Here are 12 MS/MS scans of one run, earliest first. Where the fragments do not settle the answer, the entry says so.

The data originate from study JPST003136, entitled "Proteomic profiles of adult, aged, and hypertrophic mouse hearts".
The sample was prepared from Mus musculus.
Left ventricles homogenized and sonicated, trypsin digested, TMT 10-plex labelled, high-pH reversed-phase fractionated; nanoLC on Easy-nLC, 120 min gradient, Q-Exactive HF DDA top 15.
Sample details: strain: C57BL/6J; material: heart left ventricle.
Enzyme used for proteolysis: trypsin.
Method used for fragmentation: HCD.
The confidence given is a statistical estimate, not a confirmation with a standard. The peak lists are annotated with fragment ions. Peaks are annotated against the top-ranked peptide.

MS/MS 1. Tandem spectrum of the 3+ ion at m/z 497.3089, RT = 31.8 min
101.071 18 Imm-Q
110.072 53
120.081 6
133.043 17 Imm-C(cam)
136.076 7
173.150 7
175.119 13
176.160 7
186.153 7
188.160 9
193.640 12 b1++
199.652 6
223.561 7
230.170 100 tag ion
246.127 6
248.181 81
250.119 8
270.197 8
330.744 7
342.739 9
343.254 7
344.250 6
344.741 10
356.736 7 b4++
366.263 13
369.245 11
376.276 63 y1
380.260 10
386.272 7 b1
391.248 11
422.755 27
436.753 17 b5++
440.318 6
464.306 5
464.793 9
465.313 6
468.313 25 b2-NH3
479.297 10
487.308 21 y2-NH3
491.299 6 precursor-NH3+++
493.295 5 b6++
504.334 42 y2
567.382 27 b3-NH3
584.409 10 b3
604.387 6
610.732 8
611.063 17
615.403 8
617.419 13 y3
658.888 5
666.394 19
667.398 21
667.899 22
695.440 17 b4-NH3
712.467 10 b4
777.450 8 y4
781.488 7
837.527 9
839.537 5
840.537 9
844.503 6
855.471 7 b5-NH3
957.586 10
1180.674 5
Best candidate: (+229.16)-RVVQC(+57.02)LQK(+229.16) as its M+1 isotope 0.99
Monoisotopic mass: 1487.9012 Da
Residues whose order the peaks leave open: none

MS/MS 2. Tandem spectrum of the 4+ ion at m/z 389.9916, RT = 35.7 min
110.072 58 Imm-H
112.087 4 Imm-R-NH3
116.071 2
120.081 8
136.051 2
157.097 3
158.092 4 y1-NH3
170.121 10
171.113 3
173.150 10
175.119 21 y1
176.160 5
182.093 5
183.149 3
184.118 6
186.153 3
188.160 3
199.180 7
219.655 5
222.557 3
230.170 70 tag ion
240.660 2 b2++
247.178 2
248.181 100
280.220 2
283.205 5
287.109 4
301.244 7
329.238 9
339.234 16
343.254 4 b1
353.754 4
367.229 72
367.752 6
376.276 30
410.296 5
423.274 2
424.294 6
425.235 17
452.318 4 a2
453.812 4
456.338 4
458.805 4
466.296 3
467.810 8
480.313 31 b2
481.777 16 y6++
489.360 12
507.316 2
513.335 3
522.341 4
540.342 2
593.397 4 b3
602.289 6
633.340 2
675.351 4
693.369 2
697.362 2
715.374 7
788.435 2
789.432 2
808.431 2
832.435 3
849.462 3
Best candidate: (+229.16)-IHLMQNGK(+229.16)R as its M+2 isotope 0.85; else something else 0.15
Monoisotopic mass: 1553.9230 Da
Residues whose order the peaks leave open: M4-K8

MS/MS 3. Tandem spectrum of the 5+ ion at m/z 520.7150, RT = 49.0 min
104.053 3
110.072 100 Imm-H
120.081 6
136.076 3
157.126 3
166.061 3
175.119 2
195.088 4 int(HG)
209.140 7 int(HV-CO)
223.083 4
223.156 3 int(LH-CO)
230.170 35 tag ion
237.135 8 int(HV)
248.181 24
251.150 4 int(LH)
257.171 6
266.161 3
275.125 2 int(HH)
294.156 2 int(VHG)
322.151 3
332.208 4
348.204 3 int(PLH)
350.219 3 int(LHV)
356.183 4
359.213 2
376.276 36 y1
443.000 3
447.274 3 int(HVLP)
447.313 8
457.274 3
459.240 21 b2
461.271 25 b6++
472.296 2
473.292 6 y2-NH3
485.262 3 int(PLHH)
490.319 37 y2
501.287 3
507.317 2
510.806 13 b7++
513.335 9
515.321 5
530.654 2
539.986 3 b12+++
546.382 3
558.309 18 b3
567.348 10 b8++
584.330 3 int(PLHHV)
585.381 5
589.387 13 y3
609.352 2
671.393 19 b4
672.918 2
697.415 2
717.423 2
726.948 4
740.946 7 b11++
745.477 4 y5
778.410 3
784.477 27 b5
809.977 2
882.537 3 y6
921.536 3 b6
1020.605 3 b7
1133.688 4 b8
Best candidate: (+229.16)-NDVILHVLPLHHVHGVVNK(+229.16) as its M+1 isotope 0.99
Monoisotopic mass: 2597.5324 Da
Taxon: Mus musculus
Residues whose order the peaks leave open: N1-D2, P9-H11, G15-V16

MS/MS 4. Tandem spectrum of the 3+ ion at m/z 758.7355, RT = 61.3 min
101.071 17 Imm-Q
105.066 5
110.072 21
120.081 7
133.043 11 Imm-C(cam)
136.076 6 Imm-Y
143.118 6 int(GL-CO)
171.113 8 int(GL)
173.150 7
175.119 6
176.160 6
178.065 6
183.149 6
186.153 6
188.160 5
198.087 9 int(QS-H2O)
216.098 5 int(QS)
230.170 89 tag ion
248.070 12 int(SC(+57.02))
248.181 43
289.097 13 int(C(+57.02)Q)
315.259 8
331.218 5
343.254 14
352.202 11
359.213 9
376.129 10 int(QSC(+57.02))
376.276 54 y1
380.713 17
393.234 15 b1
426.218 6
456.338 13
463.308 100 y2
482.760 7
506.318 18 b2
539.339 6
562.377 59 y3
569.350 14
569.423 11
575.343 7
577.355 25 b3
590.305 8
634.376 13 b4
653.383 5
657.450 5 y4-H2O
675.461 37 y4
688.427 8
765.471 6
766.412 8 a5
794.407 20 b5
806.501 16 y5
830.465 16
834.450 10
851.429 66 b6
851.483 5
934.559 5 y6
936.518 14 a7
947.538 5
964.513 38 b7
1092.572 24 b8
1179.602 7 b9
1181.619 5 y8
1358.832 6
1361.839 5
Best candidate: (+229.16)-YLAGC(+57.02)GLQSC(+57.02)QMLVSK(+229.16) as its M+1 isotope 0.99
Monoisotopic mass: 2272.1784 Da
Taxon: Mus musculus
Residues whose order the peaks leave open: none

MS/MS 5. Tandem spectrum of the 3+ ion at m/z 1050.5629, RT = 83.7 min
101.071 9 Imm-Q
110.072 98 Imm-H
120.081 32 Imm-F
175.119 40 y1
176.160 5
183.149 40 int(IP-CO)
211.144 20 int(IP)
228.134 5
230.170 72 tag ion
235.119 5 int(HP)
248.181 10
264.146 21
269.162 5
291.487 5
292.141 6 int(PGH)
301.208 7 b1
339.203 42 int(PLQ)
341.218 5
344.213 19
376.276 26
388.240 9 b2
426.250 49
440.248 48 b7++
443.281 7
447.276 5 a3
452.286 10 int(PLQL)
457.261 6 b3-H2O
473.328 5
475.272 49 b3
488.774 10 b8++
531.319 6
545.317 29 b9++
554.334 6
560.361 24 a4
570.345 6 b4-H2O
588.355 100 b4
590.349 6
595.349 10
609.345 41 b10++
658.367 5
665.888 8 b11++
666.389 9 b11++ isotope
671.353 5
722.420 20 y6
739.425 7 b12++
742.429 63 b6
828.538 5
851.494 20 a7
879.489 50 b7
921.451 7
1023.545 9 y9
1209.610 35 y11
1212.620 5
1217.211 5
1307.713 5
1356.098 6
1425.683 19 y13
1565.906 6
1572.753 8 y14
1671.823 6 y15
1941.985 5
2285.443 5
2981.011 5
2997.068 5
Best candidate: (+229.16)-ASSIPGHPLQLFVFTDGEVSDTFSVIR as its M+1 isotope 0.99
Monoisotopic mass: 3147.6444 Da
Taxon: Mus musculus
Residues whose order the peaks leave open: P5-G6, T15-D16, G17-E18, V19-D21, T22-I26

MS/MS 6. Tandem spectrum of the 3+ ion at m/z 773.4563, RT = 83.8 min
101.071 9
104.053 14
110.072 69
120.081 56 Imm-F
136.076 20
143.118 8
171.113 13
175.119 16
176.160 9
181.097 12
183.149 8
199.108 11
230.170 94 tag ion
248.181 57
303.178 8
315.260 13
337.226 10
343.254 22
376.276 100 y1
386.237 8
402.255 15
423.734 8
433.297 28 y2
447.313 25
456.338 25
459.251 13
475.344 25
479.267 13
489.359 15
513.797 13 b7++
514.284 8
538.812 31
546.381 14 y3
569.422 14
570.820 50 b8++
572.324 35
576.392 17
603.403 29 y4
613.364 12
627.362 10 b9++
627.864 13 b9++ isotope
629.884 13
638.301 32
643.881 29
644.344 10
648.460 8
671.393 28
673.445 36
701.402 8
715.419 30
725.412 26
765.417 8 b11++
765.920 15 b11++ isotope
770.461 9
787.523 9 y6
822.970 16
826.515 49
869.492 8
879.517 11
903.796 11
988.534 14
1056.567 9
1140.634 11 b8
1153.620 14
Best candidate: (+229.16)-DRANLINNIFELAGLGK(+229.16) as its M+2 isotope 0.99
Monoisotopic mass: 2315.3367 Da
Taxon: Mus musculus
Residues whose order the peaks leave open: D1-N7, F10-E11, L12-A13

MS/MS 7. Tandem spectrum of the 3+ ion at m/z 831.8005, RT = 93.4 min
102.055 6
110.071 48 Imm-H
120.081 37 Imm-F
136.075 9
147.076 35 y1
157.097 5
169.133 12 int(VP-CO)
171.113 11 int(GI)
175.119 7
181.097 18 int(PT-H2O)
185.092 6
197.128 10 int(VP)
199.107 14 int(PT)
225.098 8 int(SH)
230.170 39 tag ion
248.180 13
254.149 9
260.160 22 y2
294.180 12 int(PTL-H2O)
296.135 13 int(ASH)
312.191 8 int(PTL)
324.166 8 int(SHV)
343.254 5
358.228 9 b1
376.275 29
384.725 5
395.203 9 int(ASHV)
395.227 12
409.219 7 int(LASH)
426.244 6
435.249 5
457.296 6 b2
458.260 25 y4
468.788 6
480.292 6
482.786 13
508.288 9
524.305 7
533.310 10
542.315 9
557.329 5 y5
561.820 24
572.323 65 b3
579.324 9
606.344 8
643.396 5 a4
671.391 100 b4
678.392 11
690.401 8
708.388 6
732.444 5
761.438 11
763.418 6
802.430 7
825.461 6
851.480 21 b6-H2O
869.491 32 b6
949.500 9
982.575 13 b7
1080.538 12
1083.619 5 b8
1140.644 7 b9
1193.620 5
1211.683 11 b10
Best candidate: (+229.16)-QVDVPTLTGAFGILASHVPTLQ 0.99
Monoisotopic mass: 2492.3842 Da
Taxon: Mus musculus
Residues whose order the peaks leave open: P5-T6, F11-H17, P19-T20

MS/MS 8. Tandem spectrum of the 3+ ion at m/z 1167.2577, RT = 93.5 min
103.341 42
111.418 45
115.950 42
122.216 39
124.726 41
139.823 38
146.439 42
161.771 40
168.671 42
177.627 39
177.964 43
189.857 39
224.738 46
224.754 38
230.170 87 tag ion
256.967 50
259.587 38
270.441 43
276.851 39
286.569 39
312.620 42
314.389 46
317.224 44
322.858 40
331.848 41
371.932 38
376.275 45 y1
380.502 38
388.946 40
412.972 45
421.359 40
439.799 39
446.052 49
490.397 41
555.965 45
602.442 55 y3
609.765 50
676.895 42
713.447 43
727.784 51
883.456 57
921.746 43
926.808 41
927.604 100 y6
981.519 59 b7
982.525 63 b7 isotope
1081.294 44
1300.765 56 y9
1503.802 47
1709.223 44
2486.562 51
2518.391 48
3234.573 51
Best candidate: (+229.16)-FSSPSFVSISNDC(+57.02)YQYSPEFPLDILK(+229.16) as its M+1 isotope 0.55; else something else 0.45

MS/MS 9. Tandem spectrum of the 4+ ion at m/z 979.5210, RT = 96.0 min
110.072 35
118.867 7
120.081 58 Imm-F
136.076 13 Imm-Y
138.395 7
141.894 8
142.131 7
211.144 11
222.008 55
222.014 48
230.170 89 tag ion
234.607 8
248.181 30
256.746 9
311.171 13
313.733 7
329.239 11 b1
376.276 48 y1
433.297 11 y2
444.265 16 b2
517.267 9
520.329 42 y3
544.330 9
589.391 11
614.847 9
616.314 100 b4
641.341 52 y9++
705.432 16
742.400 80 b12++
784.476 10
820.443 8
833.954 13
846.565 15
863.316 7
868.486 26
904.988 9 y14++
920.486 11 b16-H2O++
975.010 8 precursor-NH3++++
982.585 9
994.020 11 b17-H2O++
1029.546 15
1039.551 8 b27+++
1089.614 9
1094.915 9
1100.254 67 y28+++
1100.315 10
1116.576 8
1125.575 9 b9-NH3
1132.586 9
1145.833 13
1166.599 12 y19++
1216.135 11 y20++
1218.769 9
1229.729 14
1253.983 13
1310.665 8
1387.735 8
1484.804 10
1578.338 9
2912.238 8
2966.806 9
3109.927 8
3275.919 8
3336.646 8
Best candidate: (+229.16)-VDGDIRDAAIIDVTSSFTSLVLDNVNRYDSGK(+229.16) as its M+1 isotope 0.90
Monoisotopic mass: 3913.0475 Da
Residues whose order the peaks leave open: G3-D4, I5-D12, T14-T18, S19-D23, N24-R27, Y28-D29

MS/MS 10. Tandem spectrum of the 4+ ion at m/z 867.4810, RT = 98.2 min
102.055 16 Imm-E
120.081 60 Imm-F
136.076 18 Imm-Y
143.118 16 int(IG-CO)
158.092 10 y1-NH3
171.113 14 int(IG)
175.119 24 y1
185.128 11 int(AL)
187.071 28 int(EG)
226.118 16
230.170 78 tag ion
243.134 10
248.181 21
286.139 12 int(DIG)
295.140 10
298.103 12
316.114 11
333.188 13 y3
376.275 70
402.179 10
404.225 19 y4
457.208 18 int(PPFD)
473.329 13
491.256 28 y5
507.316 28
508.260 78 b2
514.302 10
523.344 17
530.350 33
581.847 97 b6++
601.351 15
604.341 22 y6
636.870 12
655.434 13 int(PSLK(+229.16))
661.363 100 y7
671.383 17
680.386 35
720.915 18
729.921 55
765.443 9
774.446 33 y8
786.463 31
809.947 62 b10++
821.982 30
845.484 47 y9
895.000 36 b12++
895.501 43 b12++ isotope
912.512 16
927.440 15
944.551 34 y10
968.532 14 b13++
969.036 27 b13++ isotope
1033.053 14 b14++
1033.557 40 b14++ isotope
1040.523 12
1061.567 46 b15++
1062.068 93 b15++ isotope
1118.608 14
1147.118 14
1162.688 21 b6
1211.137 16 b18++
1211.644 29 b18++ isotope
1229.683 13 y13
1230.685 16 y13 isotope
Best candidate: (+229.16)-YDPSLK(+229.16)PPFDIGFEGIGEVVALGLSASAR as its M+3 isotope 0.99
Monoisotopic mass: 3462.8805 Da
Taxon: Mus musculus
Residues whose order the peaks leave open: Y1-D2, P3-K6, P7-D10, I11-G12, G17-E18, S27-A28

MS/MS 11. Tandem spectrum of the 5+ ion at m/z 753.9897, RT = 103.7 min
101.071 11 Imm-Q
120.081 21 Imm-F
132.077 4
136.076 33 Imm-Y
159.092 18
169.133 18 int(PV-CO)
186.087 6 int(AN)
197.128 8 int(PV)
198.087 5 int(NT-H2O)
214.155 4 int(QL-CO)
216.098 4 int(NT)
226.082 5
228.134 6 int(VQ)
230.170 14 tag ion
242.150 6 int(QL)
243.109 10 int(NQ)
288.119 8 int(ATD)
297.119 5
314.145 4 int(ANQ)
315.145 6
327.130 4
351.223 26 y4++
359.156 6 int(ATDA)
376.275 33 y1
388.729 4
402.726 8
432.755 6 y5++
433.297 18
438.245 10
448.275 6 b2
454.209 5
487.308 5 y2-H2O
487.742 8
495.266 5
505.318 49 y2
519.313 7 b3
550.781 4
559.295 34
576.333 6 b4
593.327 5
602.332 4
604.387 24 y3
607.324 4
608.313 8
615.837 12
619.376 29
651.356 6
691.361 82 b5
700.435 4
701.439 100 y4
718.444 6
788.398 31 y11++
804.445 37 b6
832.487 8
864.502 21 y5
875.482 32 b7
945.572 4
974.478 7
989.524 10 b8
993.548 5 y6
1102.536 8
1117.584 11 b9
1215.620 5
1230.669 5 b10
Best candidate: (+229.16)-AFAGDIANQLATDAVQIFGGYGFNTEYPVEK(+229.16) as its M+1 isotope 0.85; else (+229.16)-AFAGDIANQLATDAVQIFGGYGFN(+0.98)TEYPVEK(+229.16) 0.10; else (+229.16)-AFAGDIANQLATDAVQ(+0.98)IFGGYGFNTEYPVEK(+229.16) 0.05
A deamidated peptide is hard to tell from a heavier isotope of the unmodified one.
Monoisotopic mass: 3763.9139 Da
Taxon: Mus musculus
Residues whose order the peaks leave open: A1-F2, A11-G20, Y21-T25

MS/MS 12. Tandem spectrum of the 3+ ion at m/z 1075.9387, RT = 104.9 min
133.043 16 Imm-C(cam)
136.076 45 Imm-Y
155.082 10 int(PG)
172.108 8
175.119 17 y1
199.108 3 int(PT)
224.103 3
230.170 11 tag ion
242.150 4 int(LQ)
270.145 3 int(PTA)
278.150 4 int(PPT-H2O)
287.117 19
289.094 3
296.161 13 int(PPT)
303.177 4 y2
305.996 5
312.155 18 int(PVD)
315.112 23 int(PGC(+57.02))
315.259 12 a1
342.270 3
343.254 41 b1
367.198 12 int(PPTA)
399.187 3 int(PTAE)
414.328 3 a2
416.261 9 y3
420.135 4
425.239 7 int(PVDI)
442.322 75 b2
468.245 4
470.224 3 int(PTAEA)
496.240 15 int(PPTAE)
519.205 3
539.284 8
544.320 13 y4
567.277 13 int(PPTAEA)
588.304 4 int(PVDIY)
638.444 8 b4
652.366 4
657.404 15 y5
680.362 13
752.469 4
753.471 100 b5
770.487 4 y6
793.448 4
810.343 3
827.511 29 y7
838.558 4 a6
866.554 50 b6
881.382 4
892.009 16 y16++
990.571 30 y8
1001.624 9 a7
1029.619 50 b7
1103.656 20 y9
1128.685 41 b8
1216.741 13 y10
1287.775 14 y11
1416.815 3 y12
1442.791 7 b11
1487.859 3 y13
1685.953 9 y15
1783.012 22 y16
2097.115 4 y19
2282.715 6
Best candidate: (+229.16)-IVPVDIYVPGC(+57.02)PPTAEALLYGILQLQR as its M+1 isotope 0.99
Monoisotopic mass: 3223.7882 Da
Taxon: Mus musculus
Residues whose order the peaks leave open: P3-V4, P9-C11, P13-T14